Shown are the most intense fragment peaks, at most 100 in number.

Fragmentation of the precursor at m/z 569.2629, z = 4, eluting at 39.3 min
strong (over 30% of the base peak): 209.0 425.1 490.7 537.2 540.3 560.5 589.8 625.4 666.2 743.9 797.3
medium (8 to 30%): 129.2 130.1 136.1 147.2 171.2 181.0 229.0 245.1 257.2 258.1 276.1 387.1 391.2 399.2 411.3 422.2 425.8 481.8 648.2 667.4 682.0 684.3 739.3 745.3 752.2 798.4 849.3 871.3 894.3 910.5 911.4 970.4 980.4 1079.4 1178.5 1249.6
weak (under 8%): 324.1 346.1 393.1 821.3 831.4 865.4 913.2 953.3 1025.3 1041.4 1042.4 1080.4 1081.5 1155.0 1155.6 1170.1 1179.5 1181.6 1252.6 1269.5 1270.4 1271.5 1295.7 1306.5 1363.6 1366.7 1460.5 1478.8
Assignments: y1 147.2; y3 422.2; y4 537.2; y5 666.2; y6 797.3; y6(2+) 399.2; y8 1025.3; b2 209.0; b8 849.3; b8(2+) 425.1; b9 980.4; b9(2+) 490.7; b10 1079.4; b10(2+) 540.3; b11 1178.5; b11(2+) 589.8; b12 1249.6; b12(2+) 625.4; b13 1363.6; b14(2+) 739.3; y2-H2O 257.2; y2-NH3 258.1; y7-NH3 894.3; b4-H2O 393.1; b8-H2O 831.4; a2 181.0; a7 684.3; a8 821.3; y5-H2O or y11(2+) 648.2; y5 iso1 667.4; y6 iso1 798.4; b10 iso1 1080.4; b11 iso1 1179.5
Assignment: AHSDLTSHMVVANNMEDFQK
Assignment confidence: 0.99
Also possible: none
Mods: none
Elemental formula: C95H148N28O33S2
Calculated monoisotopic mass: 2273.0205 Da
Precursor mass error: +0.9 ppm
Intensity explained: 68%
Bond coverage: 12 of 19
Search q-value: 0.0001
From protein: Bifunctional glutamate/proline--tRNA ligase (eprs1.L, A0A8J1KP01)
Neutral mass: 2273.022 Da

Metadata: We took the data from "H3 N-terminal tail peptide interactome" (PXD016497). This one is from Xenopus laevis. Sample details: material: egg extract; extract: biotinylated H3.3 N-terminal tail peptide pull-down, streptavidin beads. Protein cleavage by trypsin. Data were collected with HCD fragmentation on Orbitrap Fusion. Fragment tolerance: 0.5 m/z.